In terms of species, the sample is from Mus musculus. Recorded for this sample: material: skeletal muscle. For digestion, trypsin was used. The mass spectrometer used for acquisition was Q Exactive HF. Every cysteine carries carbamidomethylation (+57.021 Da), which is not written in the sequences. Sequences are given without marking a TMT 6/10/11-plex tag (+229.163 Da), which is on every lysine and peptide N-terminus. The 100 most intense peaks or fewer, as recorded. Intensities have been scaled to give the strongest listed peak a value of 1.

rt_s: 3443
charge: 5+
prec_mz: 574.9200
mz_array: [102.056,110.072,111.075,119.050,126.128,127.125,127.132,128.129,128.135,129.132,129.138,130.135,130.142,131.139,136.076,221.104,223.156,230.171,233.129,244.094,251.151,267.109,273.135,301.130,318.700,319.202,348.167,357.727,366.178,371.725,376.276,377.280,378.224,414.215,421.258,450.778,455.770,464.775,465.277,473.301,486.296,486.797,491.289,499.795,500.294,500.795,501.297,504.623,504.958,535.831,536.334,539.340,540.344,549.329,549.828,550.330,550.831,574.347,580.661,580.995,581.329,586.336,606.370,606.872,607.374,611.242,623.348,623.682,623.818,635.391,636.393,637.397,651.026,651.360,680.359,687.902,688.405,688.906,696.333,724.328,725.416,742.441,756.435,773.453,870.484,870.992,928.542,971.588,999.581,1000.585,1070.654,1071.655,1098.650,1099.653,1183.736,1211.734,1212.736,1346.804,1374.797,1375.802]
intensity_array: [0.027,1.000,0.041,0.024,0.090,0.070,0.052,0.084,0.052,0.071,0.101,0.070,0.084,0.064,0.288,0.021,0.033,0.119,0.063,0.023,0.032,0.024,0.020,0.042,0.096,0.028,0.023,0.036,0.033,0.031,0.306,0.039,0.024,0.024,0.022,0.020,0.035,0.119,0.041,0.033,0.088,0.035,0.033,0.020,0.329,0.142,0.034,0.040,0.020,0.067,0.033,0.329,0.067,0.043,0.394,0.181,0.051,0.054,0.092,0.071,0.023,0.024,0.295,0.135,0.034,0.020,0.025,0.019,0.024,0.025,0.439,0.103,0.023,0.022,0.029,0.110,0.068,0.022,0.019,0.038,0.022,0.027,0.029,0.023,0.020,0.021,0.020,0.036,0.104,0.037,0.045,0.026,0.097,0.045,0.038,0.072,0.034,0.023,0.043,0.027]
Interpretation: RVQEVSAVLYHLDQTEHPYK (99%)
Elemental formula: C124[13C]8H206N32[15N]2O37
Calculated monoisotopic mass: 2869.5492 Da
Error: +5.0 ppm
Share of listed intensity explained: 90%
Bond coverage: 15 of 19
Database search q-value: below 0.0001
Source protein: Ryanodine receptor 1 (Ryr1, E9PZQ0)
Position in protein: 3596-3615
What each peak is: 102.056 imm E, 110.072 imm H, 111.075 imm H isotope, 126.128 tag reporter, 127.125 tag reporter, 127.132 tag reporter, 128.129 tag reporter, 128.135 tag reporter, 129.132 tag reporter, 129.138 tag reporter, 130.135 tag reporter, 130.142 tag reporter, 131.139 tag reporter, 136.076 imm Y, 223.156 HL-CO internal, 230.171 intact tag, 244.094 DQ internal, 251.151 HL internal, 267.109 EH internal, 273.135 YH-CO internal, 301.130 YH internal, 318.700 y3++, 319.202 y3++ isotope, 366.178 HLD internal, 371.725 b4++, 376.276 y1, 377.280 y1 isotope, 414.215 LYH internal, 421.258 b5++, 455.770 b6-H2O++, 464.775 b6++, 465.277 b6++ isotope, 491.289 b7-H2O++, 500.294 b7++, 500.795 b7++ isotope, 501.297 b7++ 2nd isotope, 504.623 b11+++, 504.958 b11+++ isotope, 539.340 y2, 540.344 y2 isotope, 549.828 b8++, 550.330 b8++ isotope, 550.831 b8++ 2nd isotope, 580.661 b13+++, 580.995 b13+++ isotope, 581.329 b13+++ 2nd isotope, 606.370 b9++, 606.872 b9++ isotope, 607.374 b9++ 2nd isotope, 623.348 b14+++, 623.682 b14+++ isotope, 623.818 y8++, 636.393 y3, 637.397 y3 isotope, 680.359 y9++, 687.902 b10++, 688.405 b10++ isotope, 688.906 b10++ 2nd isotope, 725.416 b4-NH3, 742.441 b4, 756.435 b11++, 773.453 y4, 870.484 b13++, 870.992 b13++ isotope, 928.542 b6, 971.588 a7, 999.581 b7, 1000.585 b7 isotope, 1070.654 a8, 1071.655 a8 isotope, 1098.650 b8, 1099.653 b8 isotope, 1183.736 a9, 1211.734 b9, 1212.736 b9 isotope, 1346.804 a10, 1374.797 b10, 1375.802 b10 isotope